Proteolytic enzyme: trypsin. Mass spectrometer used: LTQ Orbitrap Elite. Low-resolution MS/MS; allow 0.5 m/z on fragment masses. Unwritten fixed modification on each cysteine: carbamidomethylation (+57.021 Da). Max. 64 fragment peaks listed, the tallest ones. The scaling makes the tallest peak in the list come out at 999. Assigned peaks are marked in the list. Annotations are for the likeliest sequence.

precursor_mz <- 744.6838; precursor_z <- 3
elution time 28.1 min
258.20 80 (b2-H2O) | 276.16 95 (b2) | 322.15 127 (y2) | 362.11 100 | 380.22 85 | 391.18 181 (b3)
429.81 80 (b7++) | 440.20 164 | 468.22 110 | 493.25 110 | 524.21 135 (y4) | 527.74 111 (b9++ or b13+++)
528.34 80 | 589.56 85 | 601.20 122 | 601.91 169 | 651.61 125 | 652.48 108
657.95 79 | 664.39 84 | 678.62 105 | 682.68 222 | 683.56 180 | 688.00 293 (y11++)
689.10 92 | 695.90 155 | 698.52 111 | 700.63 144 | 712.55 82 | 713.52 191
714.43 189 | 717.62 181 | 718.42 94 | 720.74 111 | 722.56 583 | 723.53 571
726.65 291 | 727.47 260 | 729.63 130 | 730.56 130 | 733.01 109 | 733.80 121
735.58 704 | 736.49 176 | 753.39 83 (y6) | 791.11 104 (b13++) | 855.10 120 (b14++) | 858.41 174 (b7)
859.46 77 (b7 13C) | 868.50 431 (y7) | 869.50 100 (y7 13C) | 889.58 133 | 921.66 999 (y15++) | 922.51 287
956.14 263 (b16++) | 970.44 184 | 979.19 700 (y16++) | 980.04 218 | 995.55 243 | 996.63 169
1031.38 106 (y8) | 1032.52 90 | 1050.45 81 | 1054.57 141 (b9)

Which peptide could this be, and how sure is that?
FKDPVRDPVFYDTQSDM[Oxidation]R [confident]

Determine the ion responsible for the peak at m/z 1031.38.
The signal at m/z 1031.38 is annotated y8: the last 8 residues (YDTQSDMR), charge 1+.

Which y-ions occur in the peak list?
y2, y4, y6, y7, y8, y11, y15 and y16.